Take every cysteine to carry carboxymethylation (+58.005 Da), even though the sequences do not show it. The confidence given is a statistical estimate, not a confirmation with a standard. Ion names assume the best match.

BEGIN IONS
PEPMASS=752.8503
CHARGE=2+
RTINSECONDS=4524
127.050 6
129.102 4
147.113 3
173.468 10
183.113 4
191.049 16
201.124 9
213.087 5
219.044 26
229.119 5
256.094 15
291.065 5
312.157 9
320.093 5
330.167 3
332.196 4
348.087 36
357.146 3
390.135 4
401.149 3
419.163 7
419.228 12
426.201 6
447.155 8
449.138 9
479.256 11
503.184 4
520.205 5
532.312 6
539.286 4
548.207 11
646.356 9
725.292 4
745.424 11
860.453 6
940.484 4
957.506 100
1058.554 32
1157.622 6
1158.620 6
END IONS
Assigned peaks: 147.113 y1 +K, 332.196 y3 +GQ, 419.228 y4 +S, 532.312 y5 +I, 646.356 y6 +N, 745.424 y7 +V, 860.453 y8 +D, 957.506 y9 +P, 479.256 y9 2+, 1058.554 y10 +T, 1157.622 y11 +V, 219.044 b2 +GC, 348.087 b3 +E, 447.155 b4 +V, 548.207 b5 +T, 129.102 y1-H2O, 940.484 y9-NH3, 191.049 a2, 320.093 a3, 419.163 a4, 183.113 int VT-H2O, 201.124 int VT, 213.087 int PD, 229.119 int EV, 291.065 int CE, 312.157 int PDV, 330.167 int EVT, 390.135 int CEV, 426.201 int PDVN, 539.286 int PDVNI, 1158.620 y11 iso1
Hits:
1) GCEVTPDVNISGQK [high]
PTMs: only the fixed ones | Explained intensity: 87% | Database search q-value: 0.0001 | Protein match: Fermitin family homolog 2 (FERMT2, Q96AC1) | Protein positions: 425-438 | Residues the ladder does not order: G1-C2, G12-Q13

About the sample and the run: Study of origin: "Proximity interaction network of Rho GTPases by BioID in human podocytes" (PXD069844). The specimen is from Homo sapiens. Recorded for this sample: material: immortalized podocytes, streptavidin pulldown; treatment: BioID bait Rac1; genotype: wild type. The peptides come from proteins digested with trypsin. Acquisition was done on Orbitrap Fusion.